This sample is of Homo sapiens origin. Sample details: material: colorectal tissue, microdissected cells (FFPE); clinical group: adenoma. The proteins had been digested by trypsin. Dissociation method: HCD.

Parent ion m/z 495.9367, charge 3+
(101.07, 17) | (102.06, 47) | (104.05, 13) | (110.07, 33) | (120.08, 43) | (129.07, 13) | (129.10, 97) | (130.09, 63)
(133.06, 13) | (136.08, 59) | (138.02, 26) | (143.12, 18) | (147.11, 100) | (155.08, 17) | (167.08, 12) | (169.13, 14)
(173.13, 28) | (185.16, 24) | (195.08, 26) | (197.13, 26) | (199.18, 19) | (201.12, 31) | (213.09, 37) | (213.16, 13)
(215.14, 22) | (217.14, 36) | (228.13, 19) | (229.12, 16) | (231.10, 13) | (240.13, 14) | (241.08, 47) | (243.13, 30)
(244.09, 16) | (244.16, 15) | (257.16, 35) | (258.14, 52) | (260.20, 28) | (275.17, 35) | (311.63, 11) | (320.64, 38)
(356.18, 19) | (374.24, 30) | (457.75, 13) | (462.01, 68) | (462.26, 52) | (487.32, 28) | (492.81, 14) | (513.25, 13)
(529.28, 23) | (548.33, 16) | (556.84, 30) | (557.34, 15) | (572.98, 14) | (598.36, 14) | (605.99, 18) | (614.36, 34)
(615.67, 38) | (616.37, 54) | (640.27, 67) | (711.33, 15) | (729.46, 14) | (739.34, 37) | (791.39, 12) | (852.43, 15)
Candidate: EEDQRVIELVQK
Estimated confidence: very strong
Error: +3.2 ppm
Order taken from the database: R5-V6
Peak assignments: {"101.07": "immonium Q", "102.06": "a(1)+", "129.10": "y(1)-H2O+", "130.09": "y(1)-NH3+", "147.11": "y(1)+", "185.16": "internal VI-CO", "213.16": "internal VI", "215.14": "internal IE-CO", "228.13": "internal VQ", "231.10": "a(2)+", "241.08": "b(2)-H2O+", "243.13": "internal IE", "244.09": "internal DQ", "244.16": "y(4)++", "257.16": "y(2)-H2O+", "258.14": "y(2)-NH3+", "275.17": "y(2)+", "320.64": "b(5)-H2O++", "374.24": "y(3)+", "487.32": "y(4)+", "492.81": "y(8)++", "548.33": "y(9)-NH3++", "556.84": "y(9)++", "598.36": "y(5)-H2O+", "614.36": "y(10)++", "616.37": "y(5)+", "640.27": "b(5)-H2O+", "729.46": "y(6)+", "739.34": "b(6)-H2O+", "852.43": "b(7)-H2O+"}